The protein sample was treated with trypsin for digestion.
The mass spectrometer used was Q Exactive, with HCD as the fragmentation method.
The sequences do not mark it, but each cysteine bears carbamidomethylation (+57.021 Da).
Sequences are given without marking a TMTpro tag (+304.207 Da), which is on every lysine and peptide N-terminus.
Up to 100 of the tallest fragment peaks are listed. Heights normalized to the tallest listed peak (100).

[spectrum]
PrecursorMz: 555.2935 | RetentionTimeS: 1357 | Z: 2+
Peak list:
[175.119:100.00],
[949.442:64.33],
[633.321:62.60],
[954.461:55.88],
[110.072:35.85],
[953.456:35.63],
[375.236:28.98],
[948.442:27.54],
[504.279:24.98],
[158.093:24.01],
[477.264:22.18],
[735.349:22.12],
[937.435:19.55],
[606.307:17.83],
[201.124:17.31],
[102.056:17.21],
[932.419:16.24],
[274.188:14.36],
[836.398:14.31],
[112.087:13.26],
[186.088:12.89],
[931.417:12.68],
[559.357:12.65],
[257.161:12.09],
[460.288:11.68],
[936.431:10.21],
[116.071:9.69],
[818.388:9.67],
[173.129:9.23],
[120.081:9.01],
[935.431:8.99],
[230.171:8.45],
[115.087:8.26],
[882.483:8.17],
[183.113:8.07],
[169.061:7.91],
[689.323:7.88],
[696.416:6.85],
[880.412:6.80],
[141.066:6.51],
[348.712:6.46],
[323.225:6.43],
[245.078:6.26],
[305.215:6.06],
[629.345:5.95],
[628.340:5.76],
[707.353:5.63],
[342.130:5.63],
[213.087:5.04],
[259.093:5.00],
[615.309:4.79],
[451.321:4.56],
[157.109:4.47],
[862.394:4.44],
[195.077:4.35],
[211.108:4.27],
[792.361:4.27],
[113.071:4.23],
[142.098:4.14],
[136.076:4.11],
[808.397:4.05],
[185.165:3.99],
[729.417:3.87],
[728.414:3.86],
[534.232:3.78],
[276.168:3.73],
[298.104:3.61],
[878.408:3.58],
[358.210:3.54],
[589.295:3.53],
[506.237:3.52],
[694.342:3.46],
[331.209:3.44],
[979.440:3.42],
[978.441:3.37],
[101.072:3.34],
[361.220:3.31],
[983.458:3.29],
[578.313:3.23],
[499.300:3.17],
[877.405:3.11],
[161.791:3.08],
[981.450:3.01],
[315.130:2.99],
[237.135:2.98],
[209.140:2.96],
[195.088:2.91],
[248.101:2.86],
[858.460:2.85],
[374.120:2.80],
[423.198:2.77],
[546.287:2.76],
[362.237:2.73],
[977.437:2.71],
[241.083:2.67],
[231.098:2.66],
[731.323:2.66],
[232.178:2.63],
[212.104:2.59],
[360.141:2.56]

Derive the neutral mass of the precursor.
Multiplying (m/z − 1.00728) by 2 gives a neutral mass of 1108.572 Da.

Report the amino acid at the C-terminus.
The residue is arginine (R).

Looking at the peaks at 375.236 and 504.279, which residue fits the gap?
The separation is 129.043, consistent with glutamate (E) at residue mass 129.043.

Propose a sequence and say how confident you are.
GDEETVR, almost certain

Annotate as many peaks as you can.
{"Imm-E": 102.056, "Imm-R-NH3": 112.087, "y1-H2O": 157.109, "y1-NH3": 158.093, "y1": 175.119, "y2-NH3": 257.161, "y2": 274.188, "cleaved tag": 305.215, "EET-H2O internal": 342.130, "y3-NH3": 358.210, "EET internal": 360.141, "b1": 362.237, "DEE internal": 374.120, "y3": 375.236, "b2": 477.264, "y4": 504.279, "prec-H2O^2": 546.287, "a3": 578.313, "b3": 606.307, "y5-H2O": 615.309, "y5": 633.321, "a4": 707.353, "y6-NH3": 731.323, "b4": 735.349, "a5": 808.397, "b5-H2O": 818.388, "b5": 836.398}

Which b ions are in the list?
b1, b2, b3, b4 and b5.